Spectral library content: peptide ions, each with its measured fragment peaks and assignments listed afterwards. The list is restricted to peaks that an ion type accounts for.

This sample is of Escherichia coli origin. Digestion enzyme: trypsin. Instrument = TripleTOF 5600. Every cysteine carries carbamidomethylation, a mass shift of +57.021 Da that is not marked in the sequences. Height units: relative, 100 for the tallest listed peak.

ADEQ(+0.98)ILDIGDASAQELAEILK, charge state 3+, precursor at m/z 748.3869
943.562   100 <y8>
686.457   70 <y6>
671.320   54 <b6>
445.157   46 <b4>
1014.578   43 <y9>
1101.627   43 <y10>
502.317   38 <y4>
86.095   32 <L/I immonium>
374.116   32 <int DEQ(+0.98)>
558.232   32 <b5>
573.358   32 <y5>
401.165   22 <int DIGD>
159.075   22 <a2>
187.072   22 <b2>
815.474   22 <y7>
1282.578   22 <b13-H2O>
Est. probability: 0.95

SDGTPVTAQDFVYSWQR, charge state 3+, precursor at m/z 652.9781
739.344   100 <y5>
576.289   71 <y4>
838.425   59 <y6>
972.437   52 <b10>
120.079   37 <F immonium>
136.075   33 <Y immonium>
985.503   29 <y7>
1100.509   29 <y8>
798.905   26 <y13++>
539.239   24 <b6-H2O>
260.089   22 <b3>
1119.491   19 <b11>
1228.576   18 <y9>
361.135   15 <b4>
722.324   15 <y5-NH3>
954.425   15 <b10-H2O>
1218.565   15 <b12>
489.266   13 <y3>
343.129   12 <b4-H2O>
1101.489   11 <b11-H2O>
1299.601   11 <y10>
Est. probability: 0.99